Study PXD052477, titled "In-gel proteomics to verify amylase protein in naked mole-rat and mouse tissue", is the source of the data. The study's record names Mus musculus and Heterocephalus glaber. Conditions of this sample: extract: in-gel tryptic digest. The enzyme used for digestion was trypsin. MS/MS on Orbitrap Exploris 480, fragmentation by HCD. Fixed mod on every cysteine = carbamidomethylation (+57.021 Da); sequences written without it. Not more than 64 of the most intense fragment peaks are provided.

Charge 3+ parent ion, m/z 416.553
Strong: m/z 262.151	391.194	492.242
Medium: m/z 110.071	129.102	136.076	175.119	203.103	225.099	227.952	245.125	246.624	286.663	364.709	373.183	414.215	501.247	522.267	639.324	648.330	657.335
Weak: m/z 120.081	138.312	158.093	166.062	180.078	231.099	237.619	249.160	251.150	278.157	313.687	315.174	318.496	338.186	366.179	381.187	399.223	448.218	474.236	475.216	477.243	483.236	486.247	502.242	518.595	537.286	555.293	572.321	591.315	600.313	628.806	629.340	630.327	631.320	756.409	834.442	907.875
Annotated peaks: {"imm. H": 110.071, "imm. Y": 136.076, "y1-NH3": 158.093, "y1": 175.119, "internal TE-CO": 203.103, "internal HS": 225.099, "internal TE": 231.099, "y4-H2O^2+": 237.619, "y2-NH3": 245.125, "y4^2+": 246.624, "a2": 249.160, "internal LH": 251.150, "y2": 262.151, "y3-H2O": 373.183, "internal HSVG": 381.187, "y3": 391.194, "b3": 414.215, "y4-H2O": 474.236, "y4-NH3": 475.216, "y9-H2O^2+": 477.243, "b4-H2O": 483.236, "y9^2+": 486.247, "y4": 492.242, "b4": 501.247, "a5": 572.321, "y5": 591.315, "b5": 600.313, "a6": 629.340, "y6-H2O": 630.327, "b6-H2O": 639.324, "y6": 648.330, "b6": 657.335, "b7": 756.409, "y8": 834.442}
Top candidate: YLHSVGVTESR, 99%
Modifications: none; Share of listed intensity explained: 78%; Bonds covered: 9 of 10; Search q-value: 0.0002; Measured neutral mass: 1246.637 Da